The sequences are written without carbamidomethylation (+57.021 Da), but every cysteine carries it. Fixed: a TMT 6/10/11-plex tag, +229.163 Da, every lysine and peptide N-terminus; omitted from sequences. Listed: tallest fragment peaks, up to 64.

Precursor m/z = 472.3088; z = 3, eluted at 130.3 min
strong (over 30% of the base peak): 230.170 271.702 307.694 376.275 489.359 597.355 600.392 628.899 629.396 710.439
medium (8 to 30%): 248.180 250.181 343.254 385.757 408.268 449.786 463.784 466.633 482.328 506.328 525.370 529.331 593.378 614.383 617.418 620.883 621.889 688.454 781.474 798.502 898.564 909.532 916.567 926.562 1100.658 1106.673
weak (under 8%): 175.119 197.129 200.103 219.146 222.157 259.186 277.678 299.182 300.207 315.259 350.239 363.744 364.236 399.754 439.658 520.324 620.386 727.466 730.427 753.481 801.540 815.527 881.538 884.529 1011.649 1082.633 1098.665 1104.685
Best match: IRDLAQLK
Conf.: high, 99%
Chemical formula: C58[13C]8H117N15[15N]2O16
Calculated mass: 1413.9073 Da
Mass error: -1.9 ppm
Bonds covered: 7 of 7
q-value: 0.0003
Protein match: Signal transducer and activator of transcription 6 (STAT6, P42226)
Residues: 606-613
Organism: Homo sapiens
Order taken from the database: none
Ions assigned:
200.10 → int AQ
230.17 → tag ion
250.18 → b2^2+
299.18 → b3-NH3^2+
307.69 → b3^2+
315.26 → a1
343.25 → b1
364.24 → b4^2+
376.28 → y1
399.75 → b5^2+
449.79 → y6-H2O^2+
463.78 → b6^2+
466.63 → precursor-NH3^3+
482.33 → b2-NH3
489.36 → y2
520.32 → b7^2+
597.36 → b3-NH3
600.39 → y3-NH3
614.38 → b3
617.42 → y3
688.45 → y4
710.44 → b4-NH3
727.47 → b4
781.47 → b5-NH3
798.50 → b5
801.54 → y5
898.56 → a6
909.53 → b6-NH3
916.57 → y6
926.56 → b6

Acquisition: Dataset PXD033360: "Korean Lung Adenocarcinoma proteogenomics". The sample was sourced from Homo sapiens. Sample conditions: material: lung tissue; clinical group: never-smoker lung adenocarcinoma without EGFR or ALK alteration; extract: tryptic peptides, high-pH reversed-phase fraction, global proteome; fraction: 20. Digestion enzyme: trypsin. MS2 spectra: HCD, acquired on Q Exactive.